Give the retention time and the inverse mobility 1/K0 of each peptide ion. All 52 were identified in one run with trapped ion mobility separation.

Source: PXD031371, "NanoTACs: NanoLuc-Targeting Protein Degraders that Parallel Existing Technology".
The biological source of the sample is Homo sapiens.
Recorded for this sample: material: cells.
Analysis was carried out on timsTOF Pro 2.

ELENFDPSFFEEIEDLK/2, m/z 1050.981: 111.1 min, 1/K0 1.168
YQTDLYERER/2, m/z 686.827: 41.1 min, 1/K0 0.947
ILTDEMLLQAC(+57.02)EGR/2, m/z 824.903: 86.4 min, 1/K0 1.027
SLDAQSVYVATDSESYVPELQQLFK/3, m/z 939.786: 110.1 min, 1/K0 1.101
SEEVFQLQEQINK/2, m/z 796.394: 73.6 min, 1/K0 1.014
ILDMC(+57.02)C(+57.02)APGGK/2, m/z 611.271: 53.5 min, 1/K0 0.885
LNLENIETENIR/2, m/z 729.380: 77.7 min, 1/K0 0.966
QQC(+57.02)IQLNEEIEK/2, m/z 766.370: 58.5 min, 1/K0 1.010
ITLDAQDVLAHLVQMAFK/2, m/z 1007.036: 117.4 min, 1/K0 1.268
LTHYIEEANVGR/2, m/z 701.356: 46.5 min, 1/K0 0.948
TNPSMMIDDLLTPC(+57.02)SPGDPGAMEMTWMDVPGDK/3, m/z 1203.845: 113.6 min, 1/K0 1.094
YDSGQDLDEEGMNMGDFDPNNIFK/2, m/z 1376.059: 104.4 min, 1/K0 1.328
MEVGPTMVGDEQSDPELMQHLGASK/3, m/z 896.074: 86.3 min, 1/K0 0.969
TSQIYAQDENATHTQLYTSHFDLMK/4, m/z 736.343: 79.4 min, 1/K0 0.940
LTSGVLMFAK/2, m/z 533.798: 75.9 min, 1/K0 0.848
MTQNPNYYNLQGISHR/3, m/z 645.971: 59.7 min, 1/K0 0.879
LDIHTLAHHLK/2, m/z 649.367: 50.6 min, 1/K0 0.970
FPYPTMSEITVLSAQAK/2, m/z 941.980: 99.3 min, 1/K0 1.139
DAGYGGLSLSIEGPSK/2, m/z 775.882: 84.8 min, 1/K0 0.994
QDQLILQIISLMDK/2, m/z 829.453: 116.1 min, 1/K0 1.063
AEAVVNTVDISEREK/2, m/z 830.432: 51.1 min, 1/K0 1.075
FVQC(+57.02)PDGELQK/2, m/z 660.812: 47.5 min, 1/K0 0.919
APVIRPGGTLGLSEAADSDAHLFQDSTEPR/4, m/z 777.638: 88.3 min, 1/K0 1.020
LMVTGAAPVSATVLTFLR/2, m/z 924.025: 108.6 min, 1/K0 1.131
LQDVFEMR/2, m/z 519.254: 69.6 min, 1/K0 0.846
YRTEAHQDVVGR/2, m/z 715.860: 12.8 min, 1/K0 0.946
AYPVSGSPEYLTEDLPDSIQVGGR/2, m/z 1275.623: 97.0 min, 1/K0 1.267
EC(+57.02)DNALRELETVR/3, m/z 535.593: 68.4 min, 1/K0 0.821
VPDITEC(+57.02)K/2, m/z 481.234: 41.4 min, 1/K0 0.794
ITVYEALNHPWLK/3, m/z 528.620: 90.9 min, 1/K0 0.826
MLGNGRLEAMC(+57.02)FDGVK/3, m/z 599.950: 77.0 min, 1/K0 0.820
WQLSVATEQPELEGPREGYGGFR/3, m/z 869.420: 89.9 min, 1/K0 0.940
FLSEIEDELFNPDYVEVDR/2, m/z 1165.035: 109.1 min, 1/K0 1.223
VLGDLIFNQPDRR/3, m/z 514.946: 75.6 min, 1/K0 0.784
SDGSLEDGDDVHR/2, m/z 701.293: 34.0 min, 1/K0 0.934
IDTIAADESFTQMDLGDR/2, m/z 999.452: 91.0 min, 1/K0 1.122
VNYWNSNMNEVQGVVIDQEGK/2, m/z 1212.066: 90.5 min, 1/K0 1.239
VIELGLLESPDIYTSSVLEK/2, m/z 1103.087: 107.5 min, 1/K0 1.190
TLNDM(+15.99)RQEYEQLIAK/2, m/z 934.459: 66.6 min, 1/K0 1.145
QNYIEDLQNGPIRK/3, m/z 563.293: 66.5 min, 1/K0 0.817
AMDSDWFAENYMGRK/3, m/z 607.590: 82.3 min, 1/K0 0.862
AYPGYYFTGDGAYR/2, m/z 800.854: 76.2 min, 1/K0 1.002
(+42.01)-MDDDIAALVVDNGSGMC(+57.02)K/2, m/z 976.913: 107.1 min, 1/K0 1.211
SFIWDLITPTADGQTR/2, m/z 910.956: 106.2 min, 1/K0 1.080
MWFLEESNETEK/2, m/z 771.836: 84.6 min, 1/K0 0.979
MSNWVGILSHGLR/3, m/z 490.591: 91.4 min, 1/K0 0.795
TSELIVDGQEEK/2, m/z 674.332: 48.0 min, 1/K0 0.929
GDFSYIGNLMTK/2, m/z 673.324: 90.0 min, 1/K0 0.958
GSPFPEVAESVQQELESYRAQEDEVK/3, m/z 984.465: 101.6 min, 1/K0 1.081
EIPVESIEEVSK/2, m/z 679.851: 71.7 min, 1/K0 0.925
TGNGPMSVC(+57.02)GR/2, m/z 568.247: 37.2 min, 1/K0 0.831
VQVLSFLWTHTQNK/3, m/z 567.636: 91.7 min, 1/K0 0.778